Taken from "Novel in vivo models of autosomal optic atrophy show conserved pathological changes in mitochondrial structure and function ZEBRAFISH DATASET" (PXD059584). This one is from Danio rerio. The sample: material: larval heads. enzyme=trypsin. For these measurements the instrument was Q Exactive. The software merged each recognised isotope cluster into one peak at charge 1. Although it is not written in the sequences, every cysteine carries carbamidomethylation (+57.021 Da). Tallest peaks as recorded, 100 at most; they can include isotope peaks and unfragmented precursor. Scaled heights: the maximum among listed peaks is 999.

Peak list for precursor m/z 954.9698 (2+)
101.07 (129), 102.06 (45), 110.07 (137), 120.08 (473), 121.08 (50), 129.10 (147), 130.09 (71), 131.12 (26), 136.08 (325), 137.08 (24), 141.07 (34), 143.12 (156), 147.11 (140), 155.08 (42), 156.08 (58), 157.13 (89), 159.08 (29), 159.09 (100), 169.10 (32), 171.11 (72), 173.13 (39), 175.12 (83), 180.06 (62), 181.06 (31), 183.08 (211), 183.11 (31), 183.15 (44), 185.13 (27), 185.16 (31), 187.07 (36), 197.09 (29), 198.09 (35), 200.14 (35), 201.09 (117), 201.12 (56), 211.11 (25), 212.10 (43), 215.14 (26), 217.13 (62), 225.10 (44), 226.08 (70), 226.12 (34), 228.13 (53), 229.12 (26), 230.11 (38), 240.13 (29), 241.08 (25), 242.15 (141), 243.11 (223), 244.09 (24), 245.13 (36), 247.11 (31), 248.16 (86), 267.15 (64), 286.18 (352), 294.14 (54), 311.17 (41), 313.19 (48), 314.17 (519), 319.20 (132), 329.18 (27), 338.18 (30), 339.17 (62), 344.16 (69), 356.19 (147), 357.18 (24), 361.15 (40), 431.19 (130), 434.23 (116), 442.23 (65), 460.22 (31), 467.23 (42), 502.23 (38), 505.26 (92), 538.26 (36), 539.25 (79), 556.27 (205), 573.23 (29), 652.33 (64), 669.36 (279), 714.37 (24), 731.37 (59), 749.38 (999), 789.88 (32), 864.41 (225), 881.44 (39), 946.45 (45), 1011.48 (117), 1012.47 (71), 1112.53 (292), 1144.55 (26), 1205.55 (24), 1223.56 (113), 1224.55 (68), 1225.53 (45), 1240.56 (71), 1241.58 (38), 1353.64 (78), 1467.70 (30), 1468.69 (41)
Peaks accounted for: 147.11 y1 +K; 248.16 y2 +T; 319.20 y3 +A; 434.23 y4 +D; 505.26 y5 +A; 652.33 y6 +F; 749.38 y7 +P; 864.41 y8 +D; 1011.48 y9 +F; 1112.53 y10 +T; 1467.70 y13 +NLQ; 201.09 b2 +[Acetyl]-SA; 314.17 b3 +I; 442.23 b4 +Q; 556.27 b5 +N; 669.36 b6 +L; 129.10 y1-H2O; 130.09 y1-NH3; 731.37 y7-H2O; 1223.56 y11-NH3; 789.88 y14-NH3^2; 183.08 b2-H2O; 538.26 b5-H2O; 539.25 b5-NH3; 881.44 b8-NH3; 102.06 a1; 286.18 a3; 946.45 parent-NH3^2; 157.13 int(AI-CO); 159.08 int(AD-CO); 185.13 int(AI); 187.07 int(AD); 200.14 int(NL-CO); 212.10 int(QT-H2O); 217.13 int(PF-CO); 228.13 int(NL); 230.11 int(QT); 242.15 int(IQ); 243.11 int(QN); 245.13 int(PF); 313.19 int(AIQ); 356.19 int(IQN); 431.19 int(DPFA); 502.23 int(PFADA); 101.07 Imm-Q; 120.08 Imm-F; 121.08 Imm-F iso1
Hits:
- [Acetyl]-SAIQNLQTFDPFADATK | very strong
Calculated mass: 1907.9265 Da | Precursor mass error: -0.8 ppm | Backbone bonds with an ion: 15 of 16 | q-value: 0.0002 | Protein's organism: Danio rerio | Neutral mass: 1907.925 Da